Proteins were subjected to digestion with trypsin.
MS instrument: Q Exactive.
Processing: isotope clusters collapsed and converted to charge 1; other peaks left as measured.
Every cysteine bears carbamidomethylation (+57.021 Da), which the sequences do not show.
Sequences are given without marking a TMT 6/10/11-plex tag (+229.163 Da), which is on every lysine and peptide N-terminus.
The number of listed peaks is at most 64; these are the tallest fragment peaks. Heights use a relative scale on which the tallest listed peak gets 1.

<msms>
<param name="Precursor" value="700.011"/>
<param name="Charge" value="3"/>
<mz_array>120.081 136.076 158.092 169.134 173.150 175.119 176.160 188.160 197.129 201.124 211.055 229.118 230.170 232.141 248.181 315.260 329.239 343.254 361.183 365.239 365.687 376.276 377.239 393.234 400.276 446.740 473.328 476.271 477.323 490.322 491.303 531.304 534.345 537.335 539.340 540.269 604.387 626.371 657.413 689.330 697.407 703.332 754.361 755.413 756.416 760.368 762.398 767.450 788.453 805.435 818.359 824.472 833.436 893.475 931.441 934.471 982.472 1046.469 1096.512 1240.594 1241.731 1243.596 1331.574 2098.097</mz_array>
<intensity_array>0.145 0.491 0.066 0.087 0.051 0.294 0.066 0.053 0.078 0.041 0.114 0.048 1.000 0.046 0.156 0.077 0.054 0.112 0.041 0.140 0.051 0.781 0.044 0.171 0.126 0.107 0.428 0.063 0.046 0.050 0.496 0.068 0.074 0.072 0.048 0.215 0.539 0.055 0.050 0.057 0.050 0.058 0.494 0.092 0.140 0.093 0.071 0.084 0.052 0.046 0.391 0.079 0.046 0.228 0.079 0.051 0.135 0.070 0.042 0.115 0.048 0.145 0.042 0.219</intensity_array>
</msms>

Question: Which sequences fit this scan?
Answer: YM(+15.99)YDIDNNGYLDK, 0.99

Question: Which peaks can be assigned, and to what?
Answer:
m/z 136.08: imm(Y)
m/z 230.17: tag ion
m/z 365.24: a1
m/z 376.28: y1
m/z 393.23: b1
m/z 476.27: b2-CH4SO
m/z 491.30: y2
m/z 540.27: b2
m/z 604.39: y3
m/z 703.33: b3
m/z 754.36: b4-CH4SO
m/z 767.45: y4
m/z 818.36: b4
m/z 824.47: y5
m/z 931.44: b5
m/z 982.47: b6-CH4SO
m/z 1046.47: b6
m/z 1096.51: b7-CH4SO
m/z 1331.57: b9

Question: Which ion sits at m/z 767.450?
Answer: The identity of the m/z 767.450 peak is y4: the last 4 residues (YLDK), charge 1+.

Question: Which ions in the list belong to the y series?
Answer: y1, y2, y3, y4 and y5.

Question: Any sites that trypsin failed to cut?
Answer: Zero.